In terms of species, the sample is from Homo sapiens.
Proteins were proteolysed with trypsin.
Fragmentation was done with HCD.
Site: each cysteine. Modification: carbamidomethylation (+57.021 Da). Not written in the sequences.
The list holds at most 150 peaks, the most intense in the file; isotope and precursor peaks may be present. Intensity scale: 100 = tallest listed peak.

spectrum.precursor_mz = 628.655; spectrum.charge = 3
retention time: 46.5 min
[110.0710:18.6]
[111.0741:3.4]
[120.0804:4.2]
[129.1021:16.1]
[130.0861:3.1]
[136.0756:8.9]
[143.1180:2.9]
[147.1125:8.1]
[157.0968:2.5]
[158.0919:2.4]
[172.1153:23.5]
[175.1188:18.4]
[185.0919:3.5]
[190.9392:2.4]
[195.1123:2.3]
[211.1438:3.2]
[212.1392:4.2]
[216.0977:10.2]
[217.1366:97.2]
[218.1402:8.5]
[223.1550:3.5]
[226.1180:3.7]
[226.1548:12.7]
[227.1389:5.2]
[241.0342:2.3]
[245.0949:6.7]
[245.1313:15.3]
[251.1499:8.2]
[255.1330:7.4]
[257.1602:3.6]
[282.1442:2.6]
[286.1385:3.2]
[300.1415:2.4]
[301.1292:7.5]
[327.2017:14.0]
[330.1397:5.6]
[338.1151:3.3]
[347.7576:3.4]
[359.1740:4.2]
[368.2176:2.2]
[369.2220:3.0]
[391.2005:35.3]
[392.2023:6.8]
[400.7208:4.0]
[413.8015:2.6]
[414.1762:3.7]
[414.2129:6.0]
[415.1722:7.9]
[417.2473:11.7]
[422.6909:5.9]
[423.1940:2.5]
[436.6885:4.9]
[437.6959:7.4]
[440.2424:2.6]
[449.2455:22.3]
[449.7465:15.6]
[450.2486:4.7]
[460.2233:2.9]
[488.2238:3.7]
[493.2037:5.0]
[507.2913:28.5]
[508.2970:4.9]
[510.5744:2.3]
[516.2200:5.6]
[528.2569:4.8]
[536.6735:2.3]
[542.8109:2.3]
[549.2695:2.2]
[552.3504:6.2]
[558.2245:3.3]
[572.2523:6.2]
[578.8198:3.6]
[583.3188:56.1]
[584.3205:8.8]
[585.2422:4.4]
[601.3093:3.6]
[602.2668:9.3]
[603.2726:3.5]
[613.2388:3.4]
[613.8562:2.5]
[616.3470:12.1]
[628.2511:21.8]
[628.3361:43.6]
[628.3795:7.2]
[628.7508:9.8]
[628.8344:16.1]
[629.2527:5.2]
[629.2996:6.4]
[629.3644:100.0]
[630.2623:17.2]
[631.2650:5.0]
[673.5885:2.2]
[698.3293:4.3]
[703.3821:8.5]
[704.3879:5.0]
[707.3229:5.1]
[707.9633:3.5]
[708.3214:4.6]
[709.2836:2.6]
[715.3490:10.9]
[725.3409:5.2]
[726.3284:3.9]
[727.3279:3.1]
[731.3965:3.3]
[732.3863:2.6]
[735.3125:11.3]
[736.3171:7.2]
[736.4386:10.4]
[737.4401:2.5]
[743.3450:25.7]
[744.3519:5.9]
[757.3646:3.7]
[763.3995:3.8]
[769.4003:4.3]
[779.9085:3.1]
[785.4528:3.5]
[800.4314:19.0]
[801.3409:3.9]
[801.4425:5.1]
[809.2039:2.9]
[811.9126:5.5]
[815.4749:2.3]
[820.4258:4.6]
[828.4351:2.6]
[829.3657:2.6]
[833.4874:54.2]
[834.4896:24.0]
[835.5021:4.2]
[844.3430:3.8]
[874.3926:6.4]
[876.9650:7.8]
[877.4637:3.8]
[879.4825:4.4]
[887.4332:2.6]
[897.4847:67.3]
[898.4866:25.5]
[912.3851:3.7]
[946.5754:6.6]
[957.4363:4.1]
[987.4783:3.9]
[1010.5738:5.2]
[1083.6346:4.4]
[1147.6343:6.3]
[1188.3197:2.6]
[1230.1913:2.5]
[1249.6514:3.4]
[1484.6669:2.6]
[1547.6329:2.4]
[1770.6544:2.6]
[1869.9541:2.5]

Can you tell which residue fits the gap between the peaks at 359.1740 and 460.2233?
Subtraction gives 101.0493, which matches the residue mass of threonine (T) (101.0477).

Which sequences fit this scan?
MLNTNYHLPPSPKPM(ox)K
Estimated confidence: 0.99

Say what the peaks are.
147.1125  y1 +K
391.2005  y3 +PM(ox)
616.3470  y5 +PK
703.3821  y6 +S
800.4314  y7 +P
400.7208  y7^2+
897.4847  y8 +P
449.2455  y8^2+
1010.5738  y9 +L
1147.6343  y10 +H
763.3995  y13^2+ +TNY
820.4258  y14^2+ +N
876.9650  y15^2+ +L
245.1313  b2 +ML
359.1740  b3 +N
460.2233  b4 +T
874.3926  b7 +NYH
437.6959  b7^2+
987.4783  b8 +L
129.1021  y1-H2O
130.0861  y1-NH3
327.2017  y3-CH4SO
552.3504  y5-CH4SO
736.4386  y7-CH4SO
833.4874  y8-CH4SO
879.4825  y8-H2O
417.2473  y8-CH4SO^2+
440.2424  y8-H2O^2+
946.5754  y9-CH4SO
1083.6346  y10-CH4SO
731.3965  y13-CH4SO^2+
811.9126  y14-NH3^2+
217.1366  a2
282.1442  int. PPS
330.1397  int. NTN
414.2129  int. YHL
415.1722  int. NYH
493.2037  int. NTNY
507.2913  int. PPSPK
516.2200  int. TNYH
528.2569  int. NYHL
110.0710  imm(H)
136.0756  imm(Y)
111.0741  imm(H) iso1
218.1402  a2 iso1
392.2023  y3 iso1
449.7465  y8^2+ iso1
450.2486  y8^2+ iso2
508.2970  int. PPSPK iso1
704.3879  y6 iso1
737.4401  y7-CH4SO iso1
834.4896  y8-CH4SO iso1
877.4637  y15^2+ iso1
898.4866  y8 iso1

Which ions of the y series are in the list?
y1, y3, y5, y6, y7, y8, y9, y10, y13, y14 and y15.

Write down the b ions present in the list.
b2, b3, b4, b7 and b8.

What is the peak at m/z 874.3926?
The ion b7 gives the peak at m/z 874.3926; it corresponds to the first 7 residues (MLNTNYH), charge 1+.

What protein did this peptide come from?
ATP synthase F(0) complex subunit 8 (MT-ATP8, P03928), residues 28 to 43.